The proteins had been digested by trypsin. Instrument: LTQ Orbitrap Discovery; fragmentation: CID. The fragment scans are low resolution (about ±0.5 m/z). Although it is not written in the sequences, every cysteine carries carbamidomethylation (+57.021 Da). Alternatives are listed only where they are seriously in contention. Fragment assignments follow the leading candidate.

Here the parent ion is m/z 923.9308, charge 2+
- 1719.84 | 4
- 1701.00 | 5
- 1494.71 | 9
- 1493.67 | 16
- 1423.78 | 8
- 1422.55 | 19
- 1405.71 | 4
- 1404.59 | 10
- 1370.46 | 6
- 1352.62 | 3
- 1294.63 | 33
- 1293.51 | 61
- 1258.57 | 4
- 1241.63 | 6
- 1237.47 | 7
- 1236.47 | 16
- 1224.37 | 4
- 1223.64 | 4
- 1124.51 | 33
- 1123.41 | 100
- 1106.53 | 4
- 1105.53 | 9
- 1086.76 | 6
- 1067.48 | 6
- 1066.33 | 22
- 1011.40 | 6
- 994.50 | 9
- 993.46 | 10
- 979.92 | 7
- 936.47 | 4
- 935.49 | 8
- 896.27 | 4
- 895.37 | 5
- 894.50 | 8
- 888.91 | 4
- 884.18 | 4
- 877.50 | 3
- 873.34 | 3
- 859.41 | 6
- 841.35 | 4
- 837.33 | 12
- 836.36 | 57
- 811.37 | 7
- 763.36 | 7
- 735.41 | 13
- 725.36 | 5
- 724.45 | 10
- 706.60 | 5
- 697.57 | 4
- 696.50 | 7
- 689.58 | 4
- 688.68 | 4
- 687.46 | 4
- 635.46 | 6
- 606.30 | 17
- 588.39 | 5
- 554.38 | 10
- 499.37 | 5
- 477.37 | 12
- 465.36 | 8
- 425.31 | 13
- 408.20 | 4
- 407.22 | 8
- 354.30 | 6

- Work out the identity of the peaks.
  354.30 b3, 407.22 b4-H2O, 425.31 b4, 477.37 y5, 554.38 b5, 588.39 y6-H2O, 606.30 y6, 696.50 a7, 724.45 b7, 725.36 b7 iso1, 735.41 y7, 763.36 b8-H2O, 811.37 y16 2+, 836.36 y8, 837.33 y8 iso1, 894.50 b9-H2O, 935.49 y9, 936.47 y9 iso1, 993.46 b10-H2O, 1011.40 b10, 1066.33 y10, 1067.48 y10 iso1, 1105.53 y11-H2O, 1123.41 y11, 1124.51 y11 iso1, 1223.64 b12-H2O, 1236.47 y12, 1237.47 y12 iso1, 1241.63 b12, 1293.51 y13, 1294.63 y13 iso1, 1352.62 b13-H2O, 1370.46 b13, 1404.59 y14-H2O, 1422.55 y14, 1493.67 y15, 1494.71 y15 iso1, 1701.00 b17

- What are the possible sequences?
  [Gln->pyro-Glu]-QNKAEGLGMVTEEGSGEK
Match confidence: confident

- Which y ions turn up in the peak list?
  y5, y6, y7, y8, y9, y10, y11, y12, y13, y14, y15 and y16.

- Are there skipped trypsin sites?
  After K3; 1 in total.